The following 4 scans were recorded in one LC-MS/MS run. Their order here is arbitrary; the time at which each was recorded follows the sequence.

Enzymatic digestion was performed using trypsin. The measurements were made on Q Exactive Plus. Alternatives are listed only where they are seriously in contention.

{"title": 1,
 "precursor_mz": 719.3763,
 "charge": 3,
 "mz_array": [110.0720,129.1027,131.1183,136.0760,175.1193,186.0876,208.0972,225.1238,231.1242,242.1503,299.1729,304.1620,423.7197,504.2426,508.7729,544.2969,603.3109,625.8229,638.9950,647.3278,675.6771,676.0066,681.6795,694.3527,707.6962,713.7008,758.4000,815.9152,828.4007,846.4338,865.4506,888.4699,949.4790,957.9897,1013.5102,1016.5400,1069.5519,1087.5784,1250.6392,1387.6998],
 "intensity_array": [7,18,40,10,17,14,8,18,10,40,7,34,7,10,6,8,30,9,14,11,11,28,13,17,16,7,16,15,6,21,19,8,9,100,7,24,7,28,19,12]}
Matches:
1. LQGQVDKHYAGLKDVAEER: confident
What each peak is: 110.07 = immonium H; 136.08 = immonium Y; 175.12 = y1+; 186.09 = int(QG); 225.12 = b2-NH3+; 242.15 = b2+; 299.17 = b3+; 304.16 = y2+; 423.72 = y7++; 504.24 = y4+; 508.77 = y9++; 544.30 = y10++; 603.31 = y5+; 625.82 = y11++; 639.00 = y17+++; 681.68 = y18+++; 694.35 = y12++; 713.70 = precursor-NH3+++; 758.40 = y13++; 815.92 = y14++; 846.43 = y7+; 865.45 = y15++; 888.47 = b8-H2O+; 949.48 = y17-NH3++; 957.99 = y17++; 1013.51 = y18-NH3++; 1016.54 = y9+; 1069.55 = b9+; 1087.58 = y10+; 1250.64 = y11+; 1387.70 = y12+
Elution time: 13.2 minutes

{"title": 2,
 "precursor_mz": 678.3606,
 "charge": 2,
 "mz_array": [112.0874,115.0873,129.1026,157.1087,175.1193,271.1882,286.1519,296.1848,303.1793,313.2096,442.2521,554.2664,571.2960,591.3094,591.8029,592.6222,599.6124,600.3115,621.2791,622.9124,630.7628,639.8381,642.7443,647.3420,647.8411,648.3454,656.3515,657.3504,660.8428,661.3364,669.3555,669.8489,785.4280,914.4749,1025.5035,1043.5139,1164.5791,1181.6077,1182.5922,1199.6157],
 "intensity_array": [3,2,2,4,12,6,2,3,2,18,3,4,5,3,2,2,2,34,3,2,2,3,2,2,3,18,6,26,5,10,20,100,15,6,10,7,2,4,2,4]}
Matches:
1. RREEPGNITQR: confident
What each peak is: 112.09 = immonium R-NH3; 157.11 = y1-H2O+; 175.12 = y1+; 286.15 = y2-NH3+; 296.18 = b2-NH3+; 303.18 = y2+; 313.21 = b2+; 442.25 = b3+; 554.27 = b4-NH3+; 571.30 = b4+; 591.31 = b10++; 591.80 = y10-NH3++; 600.31 = y10++; 669.36 = precursor-H2O++; 669.85 = precursor-NH3++; 785.43 = y7+; 914.47 = y8+; 1025.50 = y9-H2O+; 1043.51 = y9+; 1164.58 = b10-NH3+; 1181.61 = b10+; 1182.59 = y10-NH3+; 1199.62 = y10+
Elution time: 6.6 minutes

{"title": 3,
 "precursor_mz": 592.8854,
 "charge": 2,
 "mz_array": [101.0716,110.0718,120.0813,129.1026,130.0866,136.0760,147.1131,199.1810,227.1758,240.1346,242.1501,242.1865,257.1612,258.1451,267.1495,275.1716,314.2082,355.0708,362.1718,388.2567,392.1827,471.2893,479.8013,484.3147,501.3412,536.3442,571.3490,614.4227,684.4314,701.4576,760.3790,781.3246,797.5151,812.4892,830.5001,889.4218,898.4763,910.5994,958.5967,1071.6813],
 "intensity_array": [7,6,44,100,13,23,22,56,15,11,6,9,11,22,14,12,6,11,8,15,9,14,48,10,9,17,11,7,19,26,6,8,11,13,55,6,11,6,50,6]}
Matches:
1. LLKESLLLQK: confident
What each peak is: 101.07 = immonium Q; 129.10 = y1-H2O+; 130.09 = y1-NH3+; 147.11 = y1+; 199.18 = a2+; 227.18 = b2+; 242.15 = int(LQ); 242.19 = int(LK); 257.16 = y2-H2O+; 258.15 = y2-NH3+; 275.17 = y2+; 314.21 = int(SLL); 388.26 = y3+; 471.29 = y8-NH3++; 479.80 = y8++; 484.31 = b4+; 501.34 = y4+; 536.34 = y9++; 571.35 = b5+; 614.42 = y5+; 684.43 = b6+; 701.46 = y6+; 797.52 = b7+; 812.49 = y7-H2O+; 830.50 = y7+; 910.60 = b8+; 958.60 = y8+; 1071.68 = y9+
Elution time: 17.0 minutes

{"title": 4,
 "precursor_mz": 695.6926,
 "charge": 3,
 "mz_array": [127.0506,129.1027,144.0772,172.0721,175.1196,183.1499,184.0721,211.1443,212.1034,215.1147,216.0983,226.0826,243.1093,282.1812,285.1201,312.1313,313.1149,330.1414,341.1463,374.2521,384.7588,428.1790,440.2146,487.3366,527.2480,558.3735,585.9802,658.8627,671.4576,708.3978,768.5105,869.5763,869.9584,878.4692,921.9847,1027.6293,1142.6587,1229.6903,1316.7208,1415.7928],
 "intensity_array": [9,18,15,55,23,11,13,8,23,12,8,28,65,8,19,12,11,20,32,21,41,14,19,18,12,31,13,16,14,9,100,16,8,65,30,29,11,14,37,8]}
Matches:
1. NGASPNEVSSDGTTPLAIAKR: confident
What each peak is: 144.08 = a2+; 172.07 = b2+; 175.12 = y1+; 183.15 = int(PL-CO); 211.14 = int(PL); 212.10 = int(PN); 215.11 = a3+; 216.10 = int(GAS); 226.08 = b3-NH3+; 243.11 = b3+; 282.18 = int(PLA); 312.13 = b4-H2O+; 313.11 = b4-NH3+; 330.14 = b4+; 341.15 = int(PNE); 374.25 = y3+; 384.76 = y7++; 428.18 = int(SPNE); 440.21 = int(PNEV); 487.34 = y4+; 527.25 = int(PNEVS); 558.37 = y5+; 658.86 = y13++; 671.46 = y6+; 708.40 = y14++; 768.51 = y7+; 869.96 = y17-NH3++; 878.47 = y17++; 921.98 = y18++; 1027.63 = y10+; 1142.66 = y11+; 1229.69 = y12+; 1316.72 = y13+; 1415.79 = y14+
Elution time: 16.2 minutes